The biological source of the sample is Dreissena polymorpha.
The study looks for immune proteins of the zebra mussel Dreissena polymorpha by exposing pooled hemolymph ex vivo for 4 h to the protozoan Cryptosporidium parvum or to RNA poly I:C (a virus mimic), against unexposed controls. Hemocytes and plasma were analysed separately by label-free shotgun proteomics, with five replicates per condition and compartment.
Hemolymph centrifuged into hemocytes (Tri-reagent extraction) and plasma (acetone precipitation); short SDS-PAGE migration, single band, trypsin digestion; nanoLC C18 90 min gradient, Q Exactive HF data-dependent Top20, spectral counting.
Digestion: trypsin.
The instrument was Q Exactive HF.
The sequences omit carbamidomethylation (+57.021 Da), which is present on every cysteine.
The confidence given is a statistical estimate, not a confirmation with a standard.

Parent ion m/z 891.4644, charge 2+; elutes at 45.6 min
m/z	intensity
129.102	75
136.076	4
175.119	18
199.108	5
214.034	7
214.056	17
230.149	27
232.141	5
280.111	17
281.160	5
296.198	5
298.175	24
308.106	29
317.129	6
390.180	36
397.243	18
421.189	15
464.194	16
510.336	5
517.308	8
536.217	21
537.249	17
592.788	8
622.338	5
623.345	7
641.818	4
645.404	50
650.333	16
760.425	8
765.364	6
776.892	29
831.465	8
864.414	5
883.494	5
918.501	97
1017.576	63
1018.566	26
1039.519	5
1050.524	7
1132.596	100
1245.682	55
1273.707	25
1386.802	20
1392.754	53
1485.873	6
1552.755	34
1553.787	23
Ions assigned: 175.119 = y(1), 232.141 = y(2), 517.308 = y(5), 645.404 = y(6), 760.425 = y(7), 831.465 = y(8), 918.501 = y(9), 1017.576 = y(10), 1132.596 = y(11), 1245.682 = y(12), 623.345 = y(12) 2+, 1392.754 = y(13), 776.892 = y(14) 2+, 230.149 = b(2), 390.180 = b(3), 537.249 = b(4), 650.333 = b(5), 765.364 = b(6), 622.338 = a(5), 280.111 = internal CF-CO, 308.106 = internal CF, 421.189 = internal CFL, 536.217 = internal CFLD
Interpretation: TKCFLDVSADKTALGR, probability 0.99
Modifications: only the fixed ones
Backbone bonds with an ion: 12 of 15
Protein's organism: Dreissena polymorpha
Neutral mass: 1780.914 Da
Order taken from the database: T1-K2, T12-L14